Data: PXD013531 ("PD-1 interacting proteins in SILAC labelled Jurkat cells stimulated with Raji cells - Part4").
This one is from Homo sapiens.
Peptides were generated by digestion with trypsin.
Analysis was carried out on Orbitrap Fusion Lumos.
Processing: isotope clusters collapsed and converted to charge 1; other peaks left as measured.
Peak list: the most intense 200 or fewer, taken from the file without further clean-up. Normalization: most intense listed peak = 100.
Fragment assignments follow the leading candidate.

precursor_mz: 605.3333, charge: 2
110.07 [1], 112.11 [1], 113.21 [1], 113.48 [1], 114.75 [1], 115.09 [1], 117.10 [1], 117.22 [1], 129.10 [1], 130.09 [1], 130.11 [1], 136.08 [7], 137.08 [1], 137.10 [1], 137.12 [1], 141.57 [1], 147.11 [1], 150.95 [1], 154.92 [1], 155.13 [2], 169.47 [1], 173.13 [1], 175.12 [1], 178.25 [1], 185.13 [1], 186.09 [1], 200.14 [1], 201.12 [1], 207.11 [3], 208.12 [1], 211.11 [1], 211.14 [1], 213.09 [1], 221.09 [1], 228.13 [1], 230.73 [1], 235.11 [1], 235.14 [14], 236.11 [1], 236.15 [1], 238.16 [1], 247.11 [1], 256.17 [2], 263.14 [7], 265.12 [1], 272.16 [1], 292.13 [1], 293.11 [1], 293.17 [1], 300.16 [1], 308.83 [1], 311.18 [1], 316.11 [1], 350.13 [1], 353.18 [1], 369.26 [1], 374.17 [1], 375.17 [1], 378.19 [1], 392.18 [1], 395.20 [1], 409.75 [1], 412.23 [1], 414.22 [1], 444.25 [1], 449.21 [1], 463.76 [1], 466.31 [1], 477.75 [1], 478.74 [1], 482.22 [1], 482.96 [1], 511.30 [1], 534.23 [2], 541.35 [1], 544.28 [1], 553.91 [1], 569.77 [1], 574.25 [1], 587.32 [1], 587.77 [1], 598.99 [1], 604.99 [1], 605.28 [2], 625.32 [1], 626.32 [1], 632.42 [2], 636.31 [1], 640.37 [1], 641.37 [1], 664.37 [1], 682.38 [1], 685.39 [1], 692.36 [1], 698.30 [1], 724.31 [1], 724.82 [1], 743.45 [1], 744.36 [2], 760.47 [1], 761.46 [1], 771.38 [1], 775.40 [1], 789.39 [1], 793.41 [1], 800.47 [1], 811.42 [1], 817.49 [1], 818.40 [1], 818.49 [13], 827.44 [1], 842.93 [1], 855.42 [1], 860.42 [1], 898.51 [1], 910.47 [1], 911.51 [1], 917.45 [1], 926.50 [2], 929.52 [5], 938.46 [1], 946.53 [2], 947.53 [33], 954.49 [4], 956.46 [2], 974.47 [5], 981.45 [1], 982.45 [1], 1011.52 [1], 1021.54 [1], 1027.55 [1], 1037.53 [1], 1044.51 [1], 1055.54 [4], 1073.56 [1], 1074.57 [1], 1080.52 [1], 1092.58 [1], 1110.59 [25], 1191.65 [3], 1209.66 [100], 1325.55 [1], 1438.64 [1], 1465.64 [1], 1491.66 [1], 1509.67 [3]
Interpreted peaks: 136.08 (Imm-Y); 137.08 (Imm-Y M+1); 137.12 (y1-H2O); 155.13 (y1); 211.14 (internal-PL); 235.14 (a2); 236.15 (a2 M+1); 238.16 (y2-H2O); 256.17 (y2); 263.14 (b2); 265.12 (internal-YE-CO); 293.11 (internal-YE); 316.11 (internal-EGE); 350.13 (internal-YEG); 353.18 (internal-GER(+10)); 369.26 (y3); 374.17 (b3-H2O); 392.18 (b3); 409.75 (y7++); 449.21 (b4); 466.31 (y4); 477.75 (b8++); 482.22 (internal-EGER(+10)); 632.42 (y5); 743.45 (y6-H2O); 744.36 (b6); 761.46 (y6); 800.47 (y7-H2O); 818.49 (y7); 926.50 (a8); 929.52 (y8-H2O); 947.53 (y8); 954.49 (b8); 1027.55 (a9); 1037.53 (b9-H2O); 1055.54 (b9); 1092.58 (y9-H2O); 1110.59 (y9); 1209.66 (prec)
Proposed peptide: VYEGER(+10)PLTK(+8)
Chance of being right: 99%
Explained intensity: 82% | Bonds covered: 9 of 9 | Residues whose order the peaks leave open: none